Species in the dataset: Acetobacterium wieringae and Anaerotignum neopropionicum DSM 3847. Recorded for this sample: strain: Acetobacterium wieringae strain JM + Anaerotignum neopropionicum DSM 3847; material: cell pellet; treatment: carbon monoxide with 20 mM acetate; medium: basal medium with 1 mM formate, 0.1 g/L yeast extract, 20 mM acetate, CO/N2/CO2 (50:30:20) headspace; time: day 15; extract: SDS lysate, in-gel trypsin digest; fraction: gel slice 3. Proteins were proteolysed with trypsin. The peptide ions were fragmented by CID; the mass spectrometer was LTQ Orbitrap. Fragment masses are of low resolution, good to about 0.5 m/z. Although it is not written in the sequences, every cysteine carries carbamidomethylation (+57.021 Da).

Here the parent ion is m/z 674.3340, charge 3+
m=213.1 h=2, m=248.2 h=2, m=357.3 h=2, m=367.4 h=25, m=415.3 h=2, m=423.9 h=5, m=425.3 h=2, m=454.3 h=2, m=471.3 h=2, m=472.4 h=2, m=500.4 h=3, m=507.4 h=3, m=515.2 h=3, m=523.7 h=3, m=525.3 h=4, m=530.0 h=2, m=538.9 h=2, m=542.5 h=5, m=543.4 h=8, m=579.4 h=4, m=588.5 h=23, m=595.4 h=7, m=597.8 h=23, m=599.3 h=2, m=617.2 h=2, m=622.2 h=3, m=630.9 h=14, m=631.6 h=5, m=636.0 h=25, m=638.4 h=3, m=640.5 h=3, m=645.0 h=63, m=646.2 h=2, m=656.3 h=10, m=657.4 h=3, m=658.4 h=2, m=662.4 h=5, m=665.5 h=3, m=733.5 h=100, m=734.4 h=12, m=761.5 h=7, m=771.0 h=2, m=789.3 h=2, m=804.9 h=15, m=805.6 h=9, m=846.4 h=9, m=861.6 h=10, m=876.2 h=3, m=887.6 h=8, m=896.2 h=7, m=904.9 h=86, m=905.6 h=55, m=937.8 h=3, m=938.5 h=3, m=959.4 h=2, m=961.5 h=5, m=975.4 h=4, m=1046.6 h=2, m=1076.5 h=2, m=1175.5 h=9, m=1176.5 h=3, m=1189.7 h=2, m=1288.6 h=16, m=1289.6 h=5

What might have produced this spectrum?
VLSLSCEKEELPECVTK [0.99]

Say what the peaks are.
213.1 (b2), 248.2 (y2), 367.4 (y6++), 423.9 (y7++), 500.4 (b5), 523.7 (b9++), 579.4 (b10-H2O++), 588.5 (b10++), 597.8 (y15-H2O+++), 636.0 (b11-H2O++), 645.0 (b11++), 733.5 (y6), 734.4 (y6 isotope), 789.3 (b7), 804.9 (y13++), 846.4 (y7), 861.6 (y14++), 887.6 (b15++), 904.9 (y15++), 961.5 (y16++), 975.4 (y8), 1046.6 (b9), 1175.5 (b10), 1176.5 (b10 isotope), 1288.6 (b11), 1289.6 (b11 isotope)

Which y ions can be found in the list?
y2, y6, y7, y8, y13, y14, y15 and y16.

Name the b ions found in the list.
b2, b5, b7, b9, b10, b11 and b15.

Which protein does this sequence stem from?
Twitching motility protein PilT (FXB42_14000, A0A5D0WIJ7, Acetobacterium wieringae), residues 118 to 134 (other genes whose proteins hold it: 1).

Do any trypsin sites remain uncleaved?
1 left uncut: after K8.